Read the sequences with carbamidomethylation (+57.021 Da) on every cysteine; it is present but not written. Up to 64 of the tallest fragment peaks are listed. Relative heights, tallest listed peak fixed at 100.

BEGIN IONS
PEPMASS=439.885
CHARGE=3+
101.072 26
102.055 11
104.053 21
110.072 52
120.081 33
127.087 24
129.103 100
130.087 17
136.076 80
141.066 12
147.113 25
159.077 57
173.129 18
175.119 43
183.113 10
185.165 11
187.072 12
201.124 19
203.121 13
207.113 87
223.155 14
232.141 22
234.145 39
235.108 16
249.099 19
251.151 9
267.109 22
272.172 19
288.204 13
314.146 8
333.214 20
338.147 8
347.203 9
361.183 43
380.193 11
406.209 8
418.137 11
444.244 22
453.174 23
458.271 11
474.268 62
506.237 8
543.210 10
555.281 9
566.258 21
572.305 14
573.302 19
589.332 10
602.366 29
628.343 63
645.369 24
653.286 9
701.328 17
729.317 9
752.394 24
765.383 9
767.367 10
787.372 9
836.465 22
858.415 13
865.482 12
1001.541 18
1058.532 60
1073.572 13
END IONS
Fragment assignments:
mz,ion
147.113,y1+
234.145,y2+
333.214,y3+
589.332,y5+
752.394,y6+
865.482,y7+
187.072,b2+
453.174,b4+
566.258,b5+
729.317,b6+
129.103,y1-H2O+
130.087,y1-NH3+
444.244,y4-NH3+
572.305,y5-NH3+
159.077,a2+
701.328,a6+
338.147,int AEH
380.193,int EHI
101.072,immonium Q
102.055,immonium E
110.072,immonium H
136.076,immonium Y
Peptide matches:
  DAEHIYQQVSK (0.99)
Mods: none; Calculated monoisotopic mass: 1316.6361 Da; Share of listed intensity explained: 40%; Bonds covered: 7 of 10; Precursor neutral mass: 1316.633 Da; Order not fixed by the main ion series: D1-A2, E3-H4

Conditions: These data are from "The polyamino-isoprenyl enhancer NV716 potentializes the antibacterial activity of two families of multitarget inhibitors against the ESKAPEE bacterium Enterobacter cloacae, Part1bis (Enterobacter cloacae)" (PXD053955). Sample organism: Enterobacter cloacae. The study tests whether the membrane-permeabilizing enhancer NV716 lets oxadiazolone (OX) and cyclipostin/cyclophostin (CyC) inhibitors act on Enterobacter cloacae. It identifies their protein targets by click-chemistry activity-based protein profiling. Cultures were treated with alkyne probes iBPyneOX or CyC32yne plus NV716, or DMSO plus NV716 as the control. Biotin-clicked proteins were enriched on streptavidin and compared by label-free quantification. Sample details: strain: ATCC 23355; material: cell lysate; extract: streptavidin enrichment of click-labelled proteins. Protease: trypsin. For these measurements the instrument was Q Exactive Plus. Fragment m/z values are singly charged equivalents where a charge could be assigned, and as recorded otherwise.